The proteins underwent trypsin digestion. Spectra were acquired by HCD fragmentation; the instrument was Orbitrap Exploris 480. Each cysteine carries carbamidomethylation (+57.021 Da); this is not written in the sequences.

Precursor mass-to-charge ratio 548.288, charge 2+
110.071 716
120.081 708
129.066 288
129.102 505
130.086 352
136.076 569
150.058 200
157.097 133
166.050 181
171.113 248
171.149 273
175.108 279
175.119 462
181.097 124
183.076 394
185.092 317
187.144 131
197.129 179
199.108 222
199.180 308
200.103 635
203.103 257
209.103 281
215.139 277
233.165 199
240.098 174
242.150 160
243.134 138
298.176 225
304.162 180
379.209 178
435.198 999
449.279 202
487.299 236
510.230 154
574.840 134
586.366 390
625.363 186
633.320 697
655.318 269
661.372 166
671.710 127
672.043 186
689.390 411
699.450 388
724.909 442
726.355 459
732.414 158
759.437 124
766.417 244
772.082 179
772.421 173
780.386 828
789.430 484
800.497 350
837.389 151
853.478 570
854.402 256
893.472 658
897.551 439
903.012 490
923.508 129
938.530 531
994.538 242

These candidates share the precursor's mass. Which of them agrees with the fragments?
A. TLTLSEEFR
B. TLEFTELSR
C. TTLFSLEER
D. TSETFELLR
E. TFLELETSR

C fits best. How many b and y ions does each candidate match? 4 for A, 3 for B, 6 for C, 2 for D and 2 for E.

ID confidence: 0.99
Peak annotations: y1 175.119; y2 304.162; y5 633.320; y6 780.386; y7 893.472; b2 203.103; b2-H2O 185.092; b3-H2O 298.176; a2 175.108; imm. F 120.081